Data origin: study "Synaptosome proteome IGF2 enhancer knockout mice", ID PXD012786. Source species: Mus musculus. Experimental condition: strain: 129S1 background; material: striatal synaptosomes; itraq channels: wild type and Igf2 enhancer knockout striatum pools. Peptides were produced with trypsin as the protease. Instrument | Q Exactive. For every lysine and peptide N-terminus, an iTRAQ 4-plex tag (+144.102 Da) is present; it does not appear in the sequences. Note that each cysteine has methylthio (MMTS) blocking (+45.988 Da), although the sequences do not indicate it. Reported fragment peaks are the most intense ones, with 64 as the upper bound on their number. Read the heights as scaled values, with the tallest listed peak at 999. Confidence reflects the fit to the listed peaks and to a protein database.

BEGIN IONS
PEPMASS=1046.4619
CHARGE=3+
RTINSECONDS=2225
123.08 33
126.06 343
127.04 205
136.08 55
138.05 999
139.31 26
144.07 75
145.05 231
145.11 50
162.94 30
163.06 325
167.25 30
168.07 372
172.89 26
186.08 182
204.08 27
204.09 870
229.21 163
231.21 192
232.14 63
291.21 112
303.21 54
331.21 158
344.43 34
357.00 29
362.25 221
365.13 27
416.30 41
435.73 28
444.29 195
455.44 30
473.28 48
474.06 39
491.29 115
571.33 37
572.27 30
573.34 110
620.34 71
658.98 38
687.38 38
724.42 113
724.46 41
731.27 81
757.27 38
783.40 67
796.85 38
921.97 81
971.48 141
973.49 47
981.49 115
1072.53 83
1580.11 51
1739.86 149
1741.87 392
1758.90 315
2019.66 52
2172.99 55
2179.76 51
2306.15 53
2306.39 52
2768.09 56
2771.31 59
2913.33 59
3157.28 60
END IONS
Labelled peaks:
136.08 → imm. Y
138.05 → ox HexNAc fragment
144.07 → ox HexNAc fragment
145.11 → cleaved tag
168.07 → ox HexNAc-2H2O
186.08 → ox HexNAc-H2O
204.09 → ox HexNAc
232.14 → b1
291.21 → y1
303.21 → a2
331.21 → b2
362.25 → y2
416.30 → a3
444.29 → b3
473.28 → y3-18
491.29 → y3
573.34 → b4
620.34 → y4
687.38 → b5
783.40 → y5
971.48 → y7
981.49 → Y1^2
1072.53 → y8
1758.90 → Y0
Assignment: SVLEN[Glycan:HexNAc2Hex6]TTSYEEAK
How sure: 90%
PTMs: an N-glycan of composition HexNAc2Hex6 on N5
Chemical formula: C122[13C]6H209N19[15N]2O68
Precursor mass error: -1.4 ppm
Protein: Acid ceramidase (Asah1, Q9WV54)
Species: Mus musculus
Observed mass: 3136.364 Da
Residues the ladder does not order: T7-S8